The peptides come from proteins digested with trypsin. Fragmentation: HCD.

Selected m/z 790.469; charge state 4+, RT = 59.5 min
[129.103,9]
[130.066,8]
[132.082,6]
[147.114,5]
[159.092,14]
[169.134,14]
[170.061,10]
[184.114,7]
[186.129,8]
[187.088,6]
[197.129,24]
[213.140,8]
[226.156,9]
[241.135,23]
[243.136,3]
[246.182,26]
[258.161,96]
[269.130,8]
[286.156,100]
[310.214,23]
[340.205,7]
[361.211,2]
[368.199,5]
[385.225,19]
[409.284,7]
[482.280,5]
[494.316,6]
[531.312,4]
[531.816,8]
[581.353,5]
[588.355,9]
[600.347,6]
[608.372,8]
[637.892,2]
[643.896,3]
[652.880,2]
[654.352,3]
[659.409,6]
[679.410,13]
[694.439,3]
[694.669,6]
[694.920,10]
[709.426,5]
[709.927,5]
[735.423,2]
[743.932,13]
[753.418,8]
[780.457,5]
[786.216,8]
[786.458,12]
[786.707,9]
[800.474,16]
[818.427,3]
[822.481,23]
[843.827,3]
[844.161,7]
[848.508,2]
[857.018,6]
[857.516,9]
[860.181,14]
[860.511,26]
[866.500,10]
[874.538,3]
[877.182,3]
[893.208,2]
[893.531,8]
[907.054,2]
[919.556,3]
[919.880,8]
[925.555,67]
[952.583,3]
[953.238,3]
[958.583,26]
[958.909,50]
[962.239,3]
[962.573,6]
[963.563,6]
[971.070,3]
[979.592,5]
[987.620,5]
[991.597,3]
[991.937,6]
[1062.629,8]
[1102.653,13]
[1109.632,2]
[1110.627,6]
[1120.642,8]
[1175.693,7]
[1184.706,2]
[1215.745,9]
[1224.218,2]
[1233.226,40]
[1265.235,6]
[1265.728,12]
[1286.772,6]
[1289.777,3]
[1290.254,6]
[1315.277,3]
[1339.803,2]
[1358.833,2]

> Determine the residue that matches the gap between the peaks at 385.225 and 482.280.
Gap: 97.055 | Match: proline (P) | Residue mass: 97.053

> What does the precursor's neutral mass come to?
Applying (m/z − 1.00728) × 4 yields 3157.847 Da.

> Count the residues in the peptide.
A total of 29 residues.

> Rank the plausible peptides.
WVVPVLPKGELEVLLEAAIDLSKKGLDVK
Conf.: very high

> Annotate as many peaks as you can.
y1-H2O+ 129.10 | y1+ 147.11 | W immonium 159.09 | int(VP-CO) 169.13 | int(VP) 197.13 | int(PK) 226.16 | int(EL) 243.14 | y2+ 246.18 | a2+ 258.16 | b2+ 286.16 | int(PVL) 310.21 | y3+ 361.21 | b3+ 385.23 | int(VPVL) 409.28 | b4+ 482.28 | y9++ 494.32 | y5+ 531.31 | b5+ 581.35 | y11++ 608.37 | y12++ 643.90 | int(PKGELE) 654.35 | y6+ 659.41 | y13++ 679.41 | b6+ 694.44 | y14-NH3++ 735.42 | y14++ 743.93 | b14++ 780.46 | precursor-NH3++++ 786.22 | y15++ 800.47 | y23+++ 822.48 | y16-NH3++ 848.51 | y16++ 857.02 | y8-NH3+ 857.52 | y24+++ 860.18 | y24+++ isotope 860.51 | y8+ 874.54 | y25+++ 893.21 | y26+++ 925.56 | y27+++ 958.58 | y27+++ isotope 958.91 | y18-NH3++ 962.57 | b18-H2O++ 963.56 | y18++ 971.07 | y9+ 987.62 | y28+++ 991.60 | y28+++ isotope 991.94 | y10+ 1102.65 | y21++ 1120.64 | y22-H2O++ 1175.69 | y22++ 1184.71 | y11+ 1215.75 | y23-H2O++ 1224.22 | y23++ 1233.23 | y12+ 1286.77 | y24++ 1289.78 | y13-H2O+ 1339.80

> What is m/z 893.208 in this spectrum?
The peak at m/z 893.208 is the ion y25+++, which here means the last 25 residues (VLPKGELEVLLEAAIDLSKKGLDVK), charge 3+.